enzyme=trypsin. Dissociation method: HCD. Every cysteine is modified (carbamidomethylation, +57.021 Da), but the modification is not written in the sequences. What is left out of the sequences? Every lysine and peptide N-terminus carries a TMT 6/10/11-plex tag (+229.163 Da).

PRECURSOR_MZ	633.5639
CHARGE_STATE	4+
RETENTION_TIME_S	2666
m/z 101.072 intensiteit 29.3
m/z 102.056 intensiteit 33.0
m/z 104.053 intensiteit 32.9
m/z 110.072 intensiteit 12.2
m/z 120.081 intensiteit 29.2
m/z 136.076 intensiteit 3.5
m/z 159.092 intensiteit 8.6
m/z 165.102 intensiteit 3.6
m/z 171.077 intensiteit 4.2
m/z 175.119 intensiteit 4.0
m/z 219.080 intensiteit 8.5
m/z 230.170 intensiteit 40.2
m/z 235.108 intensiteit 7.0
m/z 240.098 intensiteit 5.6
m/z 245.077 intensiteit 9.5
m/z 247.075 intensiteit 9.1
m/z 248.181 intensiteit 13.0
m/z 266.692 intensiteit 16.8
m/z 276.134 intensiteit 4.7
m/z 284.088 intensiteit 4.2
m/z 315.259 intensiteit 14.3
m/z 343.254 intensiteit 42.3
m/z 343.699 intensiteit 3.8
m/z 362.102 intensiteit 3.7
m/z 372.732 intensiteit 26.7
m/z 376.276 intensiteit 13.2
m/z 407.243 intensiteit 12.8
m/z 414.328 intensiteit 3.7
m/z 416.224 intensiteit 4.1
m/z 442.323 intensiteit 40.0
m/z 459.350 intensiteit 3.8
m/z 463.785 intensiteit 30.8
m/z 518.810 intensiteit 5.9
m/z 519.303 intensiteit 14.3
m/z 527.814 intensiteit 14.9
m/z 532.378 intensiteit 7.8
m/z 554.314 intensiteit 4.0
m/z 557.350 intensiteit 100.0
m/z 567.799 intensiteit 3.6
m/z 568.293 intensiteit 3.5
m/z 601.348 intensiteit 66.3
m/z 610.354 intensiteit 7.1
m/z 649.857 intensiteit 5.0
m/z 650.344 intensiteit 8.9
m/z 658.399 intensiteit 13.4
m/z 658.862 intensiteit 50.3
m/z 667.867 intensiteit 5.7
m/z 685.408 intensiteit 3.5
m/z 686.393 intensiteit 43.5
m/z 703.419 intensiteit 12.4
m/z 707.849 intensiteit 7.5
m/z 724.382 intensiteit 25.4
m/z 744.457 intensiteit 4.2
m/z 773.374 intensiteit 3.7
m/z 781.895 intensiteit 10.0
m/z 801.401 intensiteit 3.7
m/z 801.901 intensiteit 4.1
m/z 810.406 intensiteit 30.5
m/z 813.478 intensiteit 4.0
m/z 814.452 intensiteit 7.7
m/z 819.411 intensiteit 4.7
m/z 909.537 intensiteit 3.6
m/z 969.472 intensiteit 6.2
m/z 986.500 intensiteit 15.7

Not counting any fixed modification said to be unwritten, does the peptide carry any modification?
Yes (phosphorylation on S13).

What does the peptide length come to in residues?
17 residues.

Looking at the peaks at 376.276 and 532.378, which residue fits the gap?
The gap comes to 156.102. The residue that fits is arginine (R), residue mass 156.101.

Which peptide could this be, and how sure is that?
IVDEQGDMDFQIS(+79.97)PDRK (prob. 99%)

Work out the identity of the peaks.
101.072 [Imm-Q] | 102.056 [Imm-E] | 104.053 [Imm-M] | 120.081 [Imm-F] | 219.080 [int(DM-CO)] | 230.170 [cleaved tag] | 245.077 [int(DE)] | 247.075 [int(DM)] | 266.692 [y2++] | 276.134 [int(FQ)] | 315.259 [a1] | 343.254 [b1] | 362.102 [int(DMD)] | 372.732 [y4++] | 376.276 [y1] | 407.243 [y5-H3PO4++] | 414.328 [a2] | 442.323 [b2] | 463.785 [y6-H3PO4++] | 527.814 [y7-H3PO4++] | 532.378 [y2] | 557.350 [b3] | 567.799 [y7-H2O++] | 568.293 [y7-NH3++] | 601.348 [y8-H3PO4++] | 650.344 [y8++] | 658.399 [a4] | 658.862 [y9-H3PO4++] | 686.393 [b4] | 707.849 [y9++] | 724.382 [y10-H3PO4++] | 744.457 [y4] | 773.374 [y10++] | 781.895 [y11-H3PO4++] | 810.406 [y12-H3PO4++] | 813.478 [y5-H3PO4] | 814.452 [b5] | 969.472 [b7-NH3] | 986.500 [b7]

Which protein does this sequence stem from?
Ankyrin-2 (Ank2, Q8C8R3), residues 2078 to 2094.